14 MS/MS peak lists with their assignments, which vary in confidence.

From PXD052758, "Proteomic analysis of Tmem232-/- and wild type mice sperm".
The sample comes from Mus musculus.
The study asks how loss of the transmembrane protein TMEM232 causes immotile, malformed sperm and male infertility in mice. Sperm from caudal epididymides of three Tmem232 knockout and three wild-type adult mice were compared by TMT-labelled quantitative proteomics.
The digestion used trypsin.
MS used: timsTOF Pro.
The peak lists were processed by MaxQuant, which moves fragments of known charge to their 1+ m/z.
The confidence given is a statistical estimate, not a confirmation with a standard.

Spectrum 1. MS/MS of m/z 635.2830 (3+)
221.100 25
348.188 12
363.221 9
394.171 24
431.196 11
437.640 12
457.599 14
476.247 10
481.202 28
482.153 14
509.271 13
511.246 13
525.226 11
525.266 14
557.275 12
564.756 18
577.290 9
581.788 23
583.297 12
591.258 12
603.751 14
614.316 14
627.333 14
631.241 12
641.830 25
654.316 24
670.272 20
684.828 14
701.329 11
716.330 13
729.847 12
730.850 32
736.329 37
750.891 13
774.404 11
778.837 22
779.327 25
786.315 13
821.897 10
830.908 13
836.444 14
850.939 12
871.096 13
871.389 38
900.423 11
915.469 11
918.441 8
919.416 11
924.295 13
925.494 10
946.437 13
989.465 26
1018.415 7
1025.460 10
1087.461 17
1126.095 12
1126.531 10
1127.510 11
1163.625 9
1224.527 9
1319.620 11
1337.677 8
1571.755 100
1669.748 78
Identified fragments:
394.171,y3 +SC(cam)K
481.202,y4 +S
736.329,y7 +PSA
1087.461,y10 +ALS(ph)
1224.527,y11 +H
778.837,y14²⁺ +GFQ
1669.748,y15 +L
348.188,b3 +YAL
918.441,y9-H3PO4
989.465,y10-H3PO4
1126.531,y11-H3PO4
603.751,y11-H2O²⁺
701.329,y13-H3PO4²⁺
729.847,y14-H3PO4²⁺
1571.755,y15-H3PO4
821.897,y16-H3PO4²⁺
Putative peptide: YALGFQHALS(ph)PSASSC(cam)K
Est. probability: 95%
Competing matches: none

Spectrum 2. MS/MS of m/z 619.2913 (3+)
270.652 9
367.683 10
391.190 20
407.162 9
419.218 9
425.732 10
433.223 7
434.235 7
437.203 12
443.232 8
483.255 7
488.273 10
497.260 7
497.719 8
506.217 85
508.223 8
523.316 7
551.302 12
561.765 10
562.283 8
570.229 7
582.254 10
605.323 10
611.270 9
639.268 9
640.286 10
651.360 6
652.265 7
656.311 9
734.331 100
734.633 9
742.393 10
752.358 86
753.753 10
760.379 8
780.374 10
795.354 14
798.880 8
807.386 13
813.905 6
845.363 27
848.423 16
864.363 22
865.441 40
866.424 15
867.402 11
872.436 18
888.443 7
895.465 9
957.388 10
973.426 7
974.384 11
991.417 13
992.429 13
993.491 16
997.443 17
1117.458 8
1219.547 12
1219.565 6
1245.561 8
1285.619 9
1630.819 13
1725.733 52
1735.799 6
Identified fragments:
391.190,y3 +SER
506.217,y4 +D
734.331,y6 +DL
991.417,y8 +QE
1219.547,y10 +DL
807.386,y14²⁺
752.358,b7
865.441,b8 +L
433.223,b8²⁺
993.491,b9 +Q
497.260,b9²⁺
561.765,b10²⁺ +E
845.363,y7-H2O
973.426,y8-H2O
1725.733,y15-NH3
367.683,b7-H2O²⁺
1219.565,b11-H2O
992.429,y8 13C
Putative peptide: LEGHISDLQEDLDSER
Est. probability: 99%
Competing matches: none

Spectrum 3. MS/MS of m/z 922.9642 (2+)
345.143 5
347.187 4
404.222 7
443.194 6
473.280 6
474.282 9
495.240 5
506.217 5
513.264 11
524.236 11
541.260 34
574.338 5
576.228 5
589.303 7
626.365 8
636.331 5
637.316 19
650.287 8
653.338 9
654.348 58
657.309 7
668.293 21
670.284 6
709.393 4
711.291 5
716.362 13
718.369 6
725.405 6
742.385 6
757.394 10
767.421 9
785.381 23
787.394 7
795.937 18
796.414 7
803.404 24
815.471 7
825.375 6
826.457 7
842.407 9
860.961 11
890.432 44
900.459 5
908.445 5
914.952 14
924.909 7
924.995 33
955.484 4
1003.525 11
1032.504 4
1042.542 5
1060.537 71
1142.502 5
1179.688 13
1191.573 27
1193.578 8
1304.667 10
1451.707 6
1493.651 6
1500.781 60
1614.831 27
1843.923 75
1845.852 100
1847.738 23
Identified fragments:
473.280,y4
716.362,y6 +QN(deam)
803.404,y7 +S
890.432,y8 +S
1003.525,y9 +L
1060.537,y10 +G
1191.573,y11 +M
1304.667,y12 +I
1500.781,y14 +PV
1614.831,y15 +N
345.143,b3 +TEN
541.260,b5 +PV
654.348,b6 +I
785.381,b7 +M
842.407,b8 +G
955.484,b9 +L
1042.542,b10 +S
742.385,y14-NH3²⁺
524.236,b5-NH3
636.331,b6-H2O
637.316,b6-NH3
825.375,b8-NH3
513.264,a5
757.394,a7
Putative peptide: TENPVIMGLSSQN(deam)GQLR
Est. probability: 90%
Competing matches: TENPVIMGLSSQ(deam)NGQLR [5%]

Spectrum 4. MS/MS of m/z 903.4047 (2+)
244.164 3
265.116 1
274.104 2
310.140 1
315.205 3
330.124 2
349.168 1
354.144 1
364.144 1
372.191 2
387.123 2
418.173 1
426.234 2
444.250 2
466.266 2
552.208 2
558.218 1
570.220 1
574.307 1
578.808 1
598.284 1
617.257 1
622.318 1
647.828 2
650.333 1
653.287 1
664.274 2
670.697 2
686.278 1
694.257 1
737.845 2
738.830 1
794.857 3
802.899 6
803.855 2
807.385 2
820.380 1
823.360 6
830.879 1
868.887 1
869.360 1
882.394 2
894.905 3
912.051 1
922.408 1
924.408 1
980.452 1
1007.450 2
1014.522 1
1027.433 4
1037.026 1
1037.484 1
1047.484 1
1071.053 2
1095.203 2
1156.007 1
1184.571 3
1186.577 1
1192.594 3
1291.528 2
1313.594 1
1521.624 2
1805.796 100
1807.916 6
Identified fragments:
244.164,y2 +PK
315.205,y3 +A
444.250,y4 +E
823.360,y7 +PME(na)
924.408,y8 +T
1037.484,y9 +L
1184.571,y10 +F
1313.594,y11 +E
738.830,y12²⁺ +Y
330.124,b3 +AEE
882.394,b7
426.234,y4-H2O
794.857,y13-NH3²⁺
1805.796,parent
Putative peptide: AEEYEFLTPMEEAPK, carrying a sodium ion in place of a proton (+21.982 Da) at an undetermined site
Est. probability: 40%
Competing matches: none

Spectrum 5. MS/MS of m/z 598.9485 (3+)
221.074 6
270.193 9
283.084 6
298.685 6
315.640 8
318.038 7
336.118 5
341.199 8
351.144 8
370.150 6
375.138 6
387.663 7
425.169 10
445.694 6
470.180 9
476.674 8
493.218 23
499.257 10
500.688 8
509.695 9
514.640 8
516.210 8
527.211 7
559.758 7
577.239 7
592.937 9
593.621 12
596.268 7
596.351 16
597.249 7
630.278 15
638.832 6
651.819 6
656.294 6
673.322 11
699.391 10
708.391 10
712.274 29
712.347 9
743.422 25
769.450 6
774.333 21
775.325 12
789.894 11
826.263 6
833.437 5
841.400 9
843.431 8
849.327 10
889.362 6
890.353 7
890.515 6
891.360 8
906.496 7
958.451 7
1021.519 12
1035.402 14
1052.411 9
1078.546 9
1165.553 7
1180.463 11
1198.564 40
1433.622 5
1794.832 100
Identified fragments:
493.218,y4
630.278,y5 +H
315.640,y5²⁺
774.333,y7 +GS
387.663,y7²⁺
889.362,y8 +D
1052.411,y9 +Y
270.193,b2 +LR
596.351,b5 +PQT
298.685,b5²⁺
743.422,b6 +F
906.496,b7 +Y
1021.519,b8 +D
1078.546,b9 +G
1165.553,b10 +S
651.819,b11²⁺ +H
1035.402,y9-NH3
592.937,parent-H2O³⁺
1794.832,parent
336.118,int YDG
527.211,int TFYD
Putative peptide: LRPQTFYDGSHC(cam)SAR
Est. probability: 99%
Competing matches: none

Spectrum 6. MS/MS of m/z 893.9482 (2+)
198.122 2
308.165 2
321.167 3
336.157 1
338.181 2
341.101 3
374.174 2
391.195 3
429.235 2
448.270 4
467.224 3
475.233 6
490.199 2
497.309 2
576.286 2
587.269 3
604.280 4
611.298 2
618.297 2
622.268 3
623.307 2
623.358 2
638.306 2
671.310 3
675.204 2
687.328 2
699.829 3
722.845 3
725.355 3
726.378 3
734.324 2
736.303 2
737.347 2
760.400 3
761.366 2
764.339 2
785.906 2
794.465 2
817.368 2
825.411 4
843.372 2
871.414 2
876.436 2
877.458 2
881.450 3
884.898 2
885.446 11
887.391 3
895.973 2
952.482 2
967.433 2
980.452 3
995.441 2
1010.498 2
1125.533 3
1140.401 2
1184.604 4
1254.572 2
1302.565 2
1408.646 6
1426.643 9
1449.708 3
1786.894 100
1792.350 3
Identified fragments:
448.270,y4
1449.708,y13
725.355,y13²⁺
825.411,y15²⁺ +SL
338.181,b3 +HSL
475.233,b4 +H
604.280,b5 +E
1125.533,b10
1426.643,b13 +VDS
687.328,b6-H2O
1408.646,b13-H2O
761.366,b14-H2O²⁺
576.286,a5
885.446,parent-NH3²⁺
Putative peptide: HSLHETSSVFVDSLTK
Est. probability: 65%
Competing matches: none

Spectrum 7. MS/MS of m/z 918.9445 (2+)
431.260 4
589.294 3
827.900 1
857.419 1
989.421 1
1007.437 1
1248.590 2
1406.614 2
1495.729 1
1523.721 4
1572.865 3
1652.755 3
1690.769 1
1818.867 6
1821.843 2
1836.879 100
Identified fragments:
431.260,y4
1007.437,y8
1248.590,y10 +LQ
1523.721,y12 +QF
1652.755,y13 +E
589.294,b5
1406.614,b11
1690.769,b14 +GNL
989.421,y8-H2O
1836.879,parent
Putative peptide: ALEQFLQEYFDGNLK with a sodium ion in place of a proton (+21.982 Da); the site is not settled
Est. probability: 40%
Competing matches: none

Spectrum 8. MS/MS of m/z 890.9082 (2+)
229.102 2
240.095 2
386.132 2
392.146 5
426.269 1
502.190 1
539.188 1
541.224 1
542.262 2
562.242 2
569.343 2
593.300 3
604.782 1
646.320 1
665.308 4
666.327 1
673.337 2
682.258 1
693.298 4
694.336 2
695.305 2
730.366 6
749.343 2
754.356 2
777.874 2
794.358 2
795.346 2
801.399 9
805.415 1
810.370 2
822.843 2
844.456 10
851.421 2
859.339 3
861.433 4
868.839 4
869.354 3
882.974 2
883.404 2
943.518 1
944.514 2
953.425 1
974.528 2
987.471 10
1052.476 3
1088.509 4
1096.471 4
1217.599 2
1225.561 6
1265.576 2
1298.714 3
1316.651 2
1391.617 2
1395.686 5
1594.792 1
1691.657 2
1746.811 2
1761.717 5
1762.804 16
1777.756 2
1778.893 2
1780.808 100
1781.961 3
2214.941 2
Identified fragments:
673.337,y6
730.366,y7 +G
801.399,y8 +A
987.471,y10 +GE
1088.509,y11 +T
1225.561,y12 +H
1395.686,y14 +LG
386.132,b3 +C(pyrocam)LE
693.298,b6 +LGH
794.358,b7 +T
604.782,y12-NH3²⁺
1265.576,y13-NH3
754.356,y15-NH3²⁺
795.346,b16-NH3²⁺
229.102,a2
665.308,a6
1780.808,parent
Putative peptide: C(pyrocam)LELGHTGEAGPQAMAR
Est. probability: 40%
Competing matches: none

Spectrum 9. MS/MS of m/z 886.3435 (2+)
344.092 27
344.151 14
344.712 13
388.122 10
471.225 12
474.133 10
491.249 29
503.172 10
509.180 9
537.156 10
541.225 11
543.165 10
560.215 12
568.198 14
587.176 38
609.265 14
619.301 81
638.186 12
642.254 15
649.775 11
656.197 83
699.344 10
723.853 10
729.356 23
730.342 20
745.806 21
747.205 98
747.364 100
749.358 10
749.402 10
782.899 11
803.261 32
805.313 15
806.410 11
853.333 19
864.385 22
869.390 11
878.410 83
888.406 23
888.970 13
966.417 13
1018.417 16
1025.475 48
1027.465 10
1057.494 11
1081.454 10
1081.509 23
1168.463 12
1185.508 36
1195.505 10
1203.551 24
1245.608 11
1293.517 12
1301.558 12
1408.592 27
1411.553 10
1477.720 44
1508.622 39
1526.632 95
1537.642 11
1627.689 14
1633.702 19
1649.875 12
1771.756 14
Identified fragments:
491.249,y4
619.301,y5 +Q
747.364,y6 +Q
878.410,y7 +M
1025.475,y8 +F
1185.508,y9 +C(cam)
344.092,b3 +C(pyrocam)AE
587.176,b5 +EN
747.205,b6 +C(cam)
729.356,y6-H2O
730.342,y6-NH3
1168.463,y9-NH3
1411.553,y11-NH3
Putative peptide: C(pyrocam)AEENC(cam)FMQQSQEK
Est. probability: 70%
Competing matches: none

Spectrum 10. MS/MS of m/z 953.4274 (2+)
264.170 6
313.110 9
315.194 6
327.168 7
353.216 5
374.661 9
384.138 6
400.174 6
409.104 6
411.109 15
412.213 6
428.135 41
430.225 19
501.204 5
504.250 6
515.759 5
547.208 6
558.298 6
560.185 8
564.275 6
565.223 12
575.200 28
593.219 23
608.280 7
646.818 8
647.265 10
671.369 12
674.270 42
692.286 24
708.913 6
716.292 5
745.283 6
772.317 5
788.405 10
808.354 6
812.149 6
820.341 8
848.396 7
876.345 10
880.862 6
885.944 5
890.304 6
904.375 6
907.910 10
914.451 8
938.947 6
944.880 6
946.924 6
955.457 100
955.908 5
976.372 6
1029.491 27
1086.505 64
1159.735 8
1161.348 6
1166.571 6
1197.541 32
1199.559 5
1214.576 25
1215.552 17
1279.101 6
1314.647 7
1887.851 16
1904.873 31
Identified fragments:
430.225,y4
558.298,y5 +Q
671.369,y6 +L
914.451,y9 +GAD
1029.491,y10 +N(deam)
1086.505,y11 +G
1214.576,y12 +Q
593.219,b5
692.286,b6 +V
820.341,b7 +Q
412.213,y4-H2O
1197.541,y12-NH3
313.110,b3-H2O
428.135,b4-H2O
575.200,b5-H2O
674.270,b6-H2O
565.223,a5
Putative peptide: ENSDFVQGN(deam)GADLQDPAK
Est. probability: 90%
Competing matches: none

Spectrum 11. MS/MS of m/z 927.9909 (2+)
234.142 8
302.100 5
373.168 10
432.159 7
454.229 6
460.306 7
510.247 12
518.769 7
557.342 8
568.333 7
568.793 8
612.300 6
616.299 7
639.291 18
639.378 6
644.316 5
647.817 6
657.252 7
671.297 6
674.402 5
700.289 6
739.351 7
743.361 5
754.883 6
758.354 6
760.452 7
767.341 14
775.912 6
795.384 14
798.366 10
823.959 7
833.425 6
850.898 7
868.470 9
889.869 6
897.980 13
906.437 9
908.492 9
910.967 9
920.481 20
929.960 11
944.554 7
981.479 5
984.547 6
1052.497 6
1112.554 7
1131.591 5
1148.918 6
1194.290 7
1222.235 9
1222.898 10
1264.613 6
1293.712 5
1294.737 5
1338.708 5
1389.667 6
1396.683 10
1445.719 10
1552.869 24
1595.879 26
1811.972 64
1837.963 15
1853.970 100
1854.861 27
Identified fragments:
234.142,y2 +SK
460.306,y4 +LI
760.452,y6 +K(carb)E
1595.879,y13
510.247,b4
639.291,b5 +E
767.341,b6 +Q
981.479,b8 +TL
754.883,b12²⁺
739.351,a6
Putative peptide: MQHLEQTLNK(carb)ELISK
Est. probability: 35%
Competing matches: none

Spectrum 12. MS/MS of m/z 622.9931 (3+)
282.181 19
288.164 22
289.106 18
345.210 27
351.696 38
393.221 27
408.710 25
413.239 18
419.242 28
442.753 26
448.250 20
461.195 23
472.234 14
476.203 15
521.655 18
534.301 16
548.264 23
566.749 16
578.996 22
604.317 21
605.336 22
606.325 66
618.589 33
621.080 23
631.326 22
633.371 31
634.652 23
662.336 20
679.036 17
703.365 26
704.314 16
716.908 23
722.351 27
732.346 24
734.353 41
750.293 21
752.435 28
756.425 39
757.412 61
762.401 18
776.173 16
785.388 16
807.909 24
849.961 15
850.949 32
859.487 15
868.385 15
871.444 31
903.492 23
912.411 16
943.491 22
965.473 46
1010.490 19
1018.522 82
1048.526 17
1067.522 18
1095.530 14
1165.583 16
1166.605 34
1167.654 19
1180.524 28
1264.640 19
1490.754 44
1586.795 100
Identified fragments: no assignments
Putative peptide: no peptide assigned

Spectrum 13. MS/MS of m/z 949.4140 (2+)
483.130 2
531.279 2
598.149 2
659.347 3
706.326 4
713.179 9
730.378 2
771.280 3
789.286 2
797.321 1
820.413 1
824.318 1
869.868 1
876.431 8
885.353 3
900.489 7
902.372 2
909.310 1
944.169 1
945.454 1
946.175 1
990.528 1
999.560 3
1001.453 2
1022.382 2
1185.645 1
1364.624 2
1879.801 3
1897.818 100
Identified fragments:
706.326,y6
876.431,y8 +GL
1185.645,y11 +PVL
483.130,b4
598.149,b5 +D
713.179,b6 +D
909.310,b8 +PV
1022.382,b9 +L
1897.818,parent
Putative peptide: C(pyrocam)DSHDDPVLGLVSGQC(cam)R
Est. probability: 35%
Competing matches: none

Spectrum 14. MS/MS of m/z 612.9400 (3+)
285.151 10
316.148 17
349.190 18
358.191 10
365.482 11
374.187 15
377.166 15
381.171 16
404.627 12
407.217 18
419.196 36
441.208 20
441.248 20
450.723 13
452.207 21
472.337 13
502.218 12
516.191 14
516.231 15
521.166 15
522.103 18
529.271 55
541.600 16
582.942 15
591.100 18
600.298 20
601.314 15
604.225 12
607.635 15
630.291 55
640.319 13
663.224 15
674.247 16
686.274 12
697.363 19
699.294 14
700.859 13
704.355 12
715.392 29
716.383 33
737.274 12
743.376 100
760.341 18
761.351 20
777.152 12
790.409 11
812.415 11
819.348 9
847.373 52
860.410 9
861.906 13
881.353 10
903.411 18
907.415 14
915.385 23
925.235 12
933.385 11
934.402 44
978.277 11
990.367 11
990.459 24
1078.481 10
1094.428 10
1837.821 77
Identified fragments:
529.271,y6
760.341,y8 +C(cam)A
847.373,y9 +S
934.402,y10 +S
1094.428,y11 +C(cam)
419.196,b3 +DRF
630.291,b5 +PN
743.376,b6 +L
903.411,b7 +C(cam)
452.207,b7²⁺
990.459,b8 +S
Putative peptide: DRFPNLC(cam)SSC(cam)AGT(-h2o)GANK
Est. probability: 35%
Competing matches: none